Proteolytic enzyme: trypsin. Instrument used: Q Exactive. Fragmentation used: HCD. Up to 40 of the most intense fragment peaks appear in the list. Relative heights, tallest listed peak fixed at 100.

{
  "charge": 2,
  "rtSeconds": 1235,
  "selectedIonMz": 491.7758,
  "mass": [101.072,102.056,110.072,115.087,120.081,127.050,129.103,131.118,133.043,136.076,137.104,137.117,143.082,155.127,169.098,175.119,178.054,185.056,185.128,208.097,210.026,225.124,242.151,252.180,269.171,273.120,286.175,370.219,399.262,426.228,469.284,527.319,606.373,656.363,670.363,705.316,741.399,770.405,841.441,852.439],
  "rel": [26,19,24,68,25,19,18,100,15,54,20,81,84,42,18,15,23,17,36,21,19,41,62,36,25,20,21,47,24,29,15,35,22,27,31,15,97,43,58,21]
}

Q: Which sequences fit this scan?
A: LQASNVTNK[Label:13C(6)15N(2)] - confident, 99%

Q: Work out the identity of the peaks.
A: 155.13 y1+ +K[Label:13C(6)15N(2)] | 269.17 y2+ +N | 370.22 y3+ +T | 469.28 y4+ +V | 670.36 y6+ +SN | 741.40 y7+ +A | 242.15 b2+ +LQ | 137.12 y1-H2O+ | 852.44 y8-NH3+ | 426.23 y8-H2O++ | 225.12 b2-NH3+ | 273.12 internal ASN | 101.07 Imm-Q

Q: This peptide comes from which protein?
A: RNA-binding protein Raly (RALY, Q9UKM9, Homo sapiens), residues 5 to 13.

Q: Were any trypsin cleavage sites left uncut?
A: No missed cleavages.

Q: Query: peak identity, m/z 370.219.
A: The peak at m/z 370.219 belongs to y3+, i.e. the last 3 residues (TNK), charge 1+.

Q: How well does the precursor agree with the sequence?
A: The error is +3.6 ppm relative to the theoretical m/z of 491.7740.